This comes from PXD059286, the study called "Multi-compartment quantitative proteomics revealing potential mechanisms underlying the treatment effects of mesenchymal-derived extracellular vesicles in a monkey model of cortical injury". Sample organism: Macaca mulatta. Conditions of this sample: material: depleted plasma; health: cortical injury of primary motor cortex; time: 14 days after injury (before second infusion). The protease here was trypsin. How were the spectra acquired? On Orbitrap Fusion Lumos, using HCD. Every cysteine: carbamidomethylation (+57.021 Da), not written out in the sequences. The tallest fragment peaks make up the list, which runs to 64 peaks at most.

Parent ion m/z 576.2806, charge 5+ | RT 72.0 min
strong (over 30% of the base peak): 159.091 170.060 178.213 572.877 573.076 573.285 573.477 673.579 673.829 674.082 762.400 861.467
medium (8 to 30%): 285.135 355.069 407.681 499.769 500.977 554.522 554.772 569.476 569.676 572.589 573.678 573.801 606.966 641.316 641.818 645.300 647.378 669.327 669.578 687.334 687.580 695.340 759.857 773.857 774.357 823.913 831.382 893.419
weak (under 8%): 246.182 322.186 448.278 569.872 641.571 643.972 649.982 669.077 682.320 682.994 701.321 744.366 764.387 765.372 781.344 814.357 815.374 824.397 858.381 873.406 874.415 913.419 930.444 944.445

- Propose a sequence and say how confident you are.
  WERPFDVEATKEEDFHVDQATTVK - 99%

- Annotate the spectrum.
  246.182 is y2; 448.278 is y4; 647.378 is y6; 762.400 is y7; 861.467 is y8; 499.769 is y9^2; 695.340 is y12^2; 759.857 is y13^2; 823.913 is y14^2; 874.415 is y15^2; 606.966 is y16^3; 649.982 is y17^3; 682.994 is y18^3; 831.382 is b6; 930.444 is b7; 814.357 is b6-17; 407.681 is b6-17^2; 913.419 is b7-17; 858.381 is b14-17^2; 572.877 is precursor-17^5; 159.091 is Imm-W; 573.076 is precursor-17^5 isotope